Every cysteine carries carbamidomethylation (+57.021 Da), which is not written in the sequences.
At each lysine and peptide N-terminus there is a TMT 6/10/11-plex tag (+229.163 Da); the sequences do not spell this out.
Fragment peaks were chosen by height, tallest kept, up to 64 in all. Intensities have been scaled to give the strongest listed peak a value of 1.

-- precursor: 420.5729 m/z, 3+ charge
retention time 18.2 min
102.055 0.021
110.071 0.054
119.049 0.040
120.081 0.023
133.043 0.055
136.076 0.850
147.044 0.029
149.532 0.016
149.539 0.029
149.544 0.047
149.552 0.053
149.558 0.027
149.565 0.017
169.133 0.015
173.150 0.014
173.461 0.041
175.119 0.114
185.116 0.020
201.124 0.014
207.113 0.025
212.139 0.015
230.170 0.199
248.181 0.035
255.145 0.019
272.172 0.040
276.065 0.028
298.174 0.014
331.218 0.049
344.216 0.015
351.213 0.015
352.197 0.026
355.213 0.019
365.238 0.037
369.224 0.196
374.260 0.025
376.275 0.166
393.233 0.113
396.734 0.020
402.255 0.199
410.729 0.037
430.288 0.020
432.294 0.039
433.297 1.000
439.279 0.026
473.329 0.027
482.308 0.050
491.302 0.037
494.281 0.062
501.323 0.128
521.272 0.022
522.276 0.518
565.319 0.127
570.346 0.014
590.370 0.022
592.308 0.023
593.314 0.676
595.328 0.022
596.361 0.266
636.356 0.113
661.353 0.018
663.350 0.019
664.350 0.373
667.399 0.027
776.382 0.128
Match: YEAAYGK
Posterior probability: 0.99
Precursor error: +0.4 ppm | Explained intensity: 70% | Bond coverage: 6 of 6 | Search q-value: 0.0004 | Protein match: Trifunctional enzyme subunit alpha, mitochondrial (HADHA, P40939) | Protein positions: 736-742 | Measured neutral mass: 1258.697 Da
Matched peaks:
102.055 0.021 [imm. E]
110.071 0.054 [n/a]
119.049 0.040 [n/a]
120.081 0.023 [n/a]
133.043 0.055 [n/a]
136.076 0.850 [imm. Y]
147.044 0.029 [n/a]
149.532 0.016 [n/a]
149.539 0.029 [n/a]
149.544 0.047 [n/a]
149.552 0.053 [n/a]
149.558 0.027 [n/a]
149.565 0.017 [n/a]
169.133 0.015 [n/a]
173.150 0.014 [n/a]
173.461 0.041 [n/a]
175.119 0.114 [n/a]
185.116 0.020 [n/a]
201.124 0.014 [n/a]
207.113 0.025 [n/a]
212.139 0.015 [n/a]
230.170 0.199 [intact tag]
248.181 0.035 [n/a]
255.145 0.019 [n/a]
272.172 0.040 [n/a]
276.065 0.028 [n/a]
298.174 0.014 [n/a]
331.218 0.049 [n/a]
344.216 0.015 [n/a]
351.213 0.015 [n/a]
352.197 0.026 [n/a]
355.213 0.019 [n/a]
365.238 0.037 [a1]
369.224 0.196 [n/a]
374.260 0.025 [n/a]
376.275 0.166 [y1]
393.233 0.113 [b1]
396.734 0.020 [n/a]
402.255 0.199 [n/a]
410.729 0.037 [n/a]
430.288 0.020 [n/a]
432.294 0.039 [n/a]
433.297 1.000 [y2]
439.279 0.026 [n/a]
473.329 0.027 [n/a]
482.308 0.050 [n/a]
491.302 0.037 [n/a]
494.281 0.062 [a2]
501.323 0.128 [n/a]
521.272 0.022 [n/a]
522.276 0.518 [b2]
565.319 0.127 [a3]
570.346 0.014 [n/a]
590.370 0.022 [n/a]
592.308 0.023 [n/a]
593.314 0.676 [b3]
595.328 0.022 [n/a]
596.361 0.266 [y3]
636.356 0.113 [a4]
661.353 0.018 [n/a]
663.350 0.019 [n/a]
664.350 0.373 [b4]
667.399 0.027 [y4]
776.382 0.128 [n/a]

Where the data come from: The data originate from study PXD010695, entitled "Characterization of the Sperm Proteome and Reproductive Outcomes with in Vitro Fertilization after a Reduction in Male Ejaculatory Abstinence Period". The sample was prepared from Homo sapiens. Sample conditions: material: sperm from semen; clinical group: normal. For digestion, trypsin was used. These are HCD spectra acquired on Orbitrap Fusion.